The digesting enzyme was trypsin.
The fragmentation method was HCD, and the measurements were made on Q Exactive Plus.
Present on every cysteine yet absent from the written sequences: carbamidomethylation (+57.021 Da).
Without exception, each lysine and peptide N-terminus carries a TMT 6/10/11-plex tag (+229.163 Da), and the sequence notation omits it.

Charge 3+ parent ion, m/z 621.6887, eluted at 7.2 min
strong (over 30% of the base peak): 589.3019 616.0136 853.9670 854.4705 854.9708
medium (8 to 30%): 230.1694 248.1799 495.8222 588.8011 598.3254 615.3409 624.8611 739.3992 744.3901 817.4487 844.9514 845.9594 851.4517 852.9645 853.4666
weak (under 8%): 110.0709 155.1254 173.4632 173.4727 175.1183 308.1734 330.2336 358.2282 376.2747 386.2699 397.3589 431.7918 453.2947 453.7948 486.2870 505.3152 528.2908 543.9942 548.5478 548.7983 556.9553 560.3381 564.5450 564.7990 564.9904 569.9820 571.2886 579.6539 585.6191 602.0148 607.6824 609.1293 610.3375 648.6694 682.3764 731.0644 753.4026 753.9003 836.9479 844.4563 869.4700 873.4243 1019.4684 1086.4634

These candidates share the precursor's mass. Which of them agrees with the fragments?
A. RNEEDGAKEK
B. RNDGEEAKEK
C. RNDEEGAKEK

C
How many b and y ions match? 9 for A, 10 for B and 13 for C.

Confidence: 99%
Peak identities: 376.2747 is y1, 505.3152 is y2, 431.7918 is y3^2, 495.8222 is y5^2, 560.3381 is y6^2, 624.8611 is y7^2, 682.3764 is y8^2, 739.3992 is y9^2, 386.2699 is b1, 615.3409 is b3, 308.1734 is b3^2, 744.3901 is b4, 873.4243 is b5, 616.0136 is precursor-17^3, 230.1694 is tag ion